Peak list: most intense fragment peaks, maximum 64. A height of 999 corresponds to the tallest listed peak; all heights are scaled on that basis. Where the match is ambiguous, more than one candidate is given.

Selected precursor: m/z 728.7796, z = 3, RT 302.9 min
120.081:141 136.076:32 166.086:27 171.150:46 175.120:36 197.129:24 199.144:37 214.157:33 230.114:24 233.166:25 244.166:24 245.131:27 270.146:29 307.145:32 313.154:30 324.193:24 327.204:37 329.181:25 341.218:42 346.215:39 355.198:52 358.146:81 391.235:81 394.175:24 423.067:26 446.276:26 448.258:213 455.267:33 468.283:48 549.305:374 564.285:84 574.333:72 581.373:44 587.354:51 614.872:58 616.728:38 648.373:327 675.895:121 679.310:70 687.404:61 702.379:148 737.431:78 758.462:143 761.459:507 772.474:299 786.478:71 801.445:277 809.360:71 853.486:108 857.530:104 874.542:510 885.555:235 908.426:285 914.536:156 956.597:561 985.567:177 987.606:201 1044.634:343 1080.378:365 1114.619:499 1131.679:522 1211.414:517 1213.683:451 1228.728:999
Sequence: VVFLK[+57.0215]QLAPSGLLLVTGPFK [0.70]
Precursor neutral mass: 2183.317 Da
Peak labels: 391.24 = y3 +PFK | 448.26 = y4 +G | 549.31 = y5 +T | 648.37 = y6 +V | 761.46 = y7 +L | 874.54 = y8 +L | 1044.63 = y10 +GL | 1131.68 = y11 +S | 1228.73 = y12 +P | 614.87 = y12^2 | 199.14 = b2 +VV | 346.22 = b3 +F | 772.47 = b6 +LK[+57.0215]Q | 885.56 = b7 +L | 956.60 = b8 +A | 171.15 = a2 | 245.13 = internal PF | 313.15 = internal APSG | 355.20 = internal PSGL | 446.28 = internal FLK[+57.0215] | 468.28 = internal PSGLL | 574.33 = internal FLK[+57.0215]Q | 120.08 = immonium F

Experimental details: Species in the dataset: Homo sapiens and Toxoplasma gondii RH. Proteolysis was carried out with trypsin. Mass spectrometer used: Q Exactive HF.